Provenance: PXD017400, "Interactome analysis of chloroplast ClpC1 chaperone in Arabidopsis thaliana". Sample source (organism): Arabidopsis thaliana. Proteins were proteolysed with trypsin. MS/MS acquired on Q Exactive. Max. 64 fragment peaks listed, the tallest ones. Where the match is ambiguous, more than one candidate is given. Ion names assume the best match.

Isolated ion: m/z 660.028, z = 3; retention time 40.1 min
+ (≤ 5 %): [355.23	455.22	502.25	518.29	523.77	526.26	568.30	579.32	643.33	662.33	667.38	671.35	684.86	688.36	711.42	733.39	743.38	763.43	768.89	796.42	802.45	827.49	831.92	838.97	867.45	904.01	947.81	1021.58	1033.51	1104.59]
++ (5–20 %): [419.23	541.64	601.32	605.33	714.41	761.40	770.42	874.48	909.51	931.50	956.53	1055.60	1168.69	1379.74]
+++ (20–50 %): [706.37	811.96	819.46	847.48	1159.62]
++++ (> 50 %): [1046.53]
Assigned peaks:
419.23,y(4)
518.29,y(5) +V
605.33,y(6) +S
706.37,y(7) +T
819.46,y(8) +I
1104.59,y(11) +GDI
662.33,b(6)
761.40,b(7) +V
874.48,b(8) +L
931.50,b(9) +G
1046.53,b(10) +D
523.77,b(10)^2
1159.62,b(11) +I
688.36,y(7)-H2O
743.38,b(7)-H2O
Suggested sequence: DGYGRLVLGDIITSVNGTK, high
Modified residues: none
Theoretical neutral mass: 1977.0531 Da
Explained intensity: 55%
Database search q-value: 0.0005
From protein: Protease Do-like 1, chloroplastic (DEGP1, O22609)
Protein positions: 377-395
Taxon: Arabidopsis thaliana
Precursor neutral mass: 1977.062 Da
Residues the ladder does not order: D1-L6, N16-K19